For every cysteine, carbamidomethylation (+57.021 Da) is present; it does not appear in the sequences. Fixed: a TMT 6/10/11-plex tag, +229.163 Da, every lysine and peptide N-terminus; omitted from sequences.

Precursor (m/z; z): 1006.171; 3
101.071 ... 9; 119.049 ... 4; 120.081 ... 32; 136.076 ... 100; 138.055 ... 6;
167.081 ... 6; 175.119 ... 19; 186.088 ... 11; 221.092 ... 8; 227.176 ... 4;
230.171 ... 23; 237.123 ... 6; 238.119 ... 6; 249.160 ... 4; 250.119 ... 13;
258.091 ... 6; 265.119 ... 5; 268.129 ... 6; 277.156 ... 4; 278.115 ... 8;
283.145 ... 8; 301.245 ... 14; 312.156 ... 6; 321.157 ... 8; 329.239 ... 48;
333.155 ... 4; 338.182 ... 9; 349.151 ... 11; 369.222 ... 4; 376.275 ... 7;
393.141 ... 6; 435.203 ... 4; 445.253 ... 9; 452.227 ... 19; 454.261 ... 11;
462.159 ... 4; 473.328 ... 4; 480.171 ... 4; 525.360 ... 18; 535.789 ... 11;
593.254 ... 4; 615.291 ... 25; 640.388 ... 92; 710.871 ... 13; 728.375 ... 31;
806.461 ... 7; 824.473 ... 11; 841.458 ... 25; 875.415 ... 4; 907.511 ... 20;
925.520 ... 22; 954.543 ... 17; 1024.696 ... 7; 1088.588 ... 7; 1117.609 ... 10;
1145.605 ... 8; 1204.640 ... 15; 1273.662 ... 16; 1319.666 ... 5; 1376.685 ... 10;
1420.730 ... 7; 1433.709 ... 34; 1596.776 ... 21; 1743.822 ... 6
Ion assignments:
* 136.076 = imm(Y)
* 640.388 = b4
* 329.239 = b1
* 1433.709 = y12
* 120.081 = imm(F)
* 728.375 = y5
* 615.291 = y4
* 841.458 = y6
* 230.171 = tag ion
* 925.520 = b7
* 1596.776 = y13
* 907.511 = b7-H2O
* 452.227 = y3
* 175.119 = y1
* 525.360 = b3
* 954.543 = y7
* 1273.662 = b10
* 1204.640 = y9
* 301.245 = a1
* 250.119 = int YN-CO
* 824.473 = b6
* 349.151 = int YGQ
* 186.088 = int GQ
* 1117.609 = y8
* 1376.685 = y11
* 101.071 = imm(Q)
* 338.182 = y2
* 221.092 = int YG
* 1145.605 = b9
* 278.115 = int YN
* 321.157 = y2-NH3
* 1088.588 = b8
* 806.461 = b6-H2O
* 1420.730 = b11
* 393.141 = int YGGD
* 312.156 = int PVD
* 237.123 = int TY-CO
* 265.119 = int TY
* 1319.666 = y10
* 249.160 = int YI-CO
* 333.155 = int GQF
* 227.176 = int II
* 277.156 = int YI
* 435.203 = y3-NH3
Possible identities:
#1 VPVDPSTYGQFYGGDSYIILYNYR [99%]
PTMs: only the fixed ones | Molecular formula: C139[13C]4H203N30[15N]O41 | Monoisotopic mass: 3015.4857 Da | Protein match: Gelsolin (GSN, A0A8I3P0N3) | Protein positions: 547-570 | Organism: Canis lupus

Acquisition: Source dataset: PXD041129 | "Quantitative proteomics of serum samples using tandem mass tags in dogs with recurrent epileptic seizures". Sample source (organism): Canis lupus. Sample details: material: serum. Proteins were proteolysed with trypsin. These spectra were measured on Q Exactive.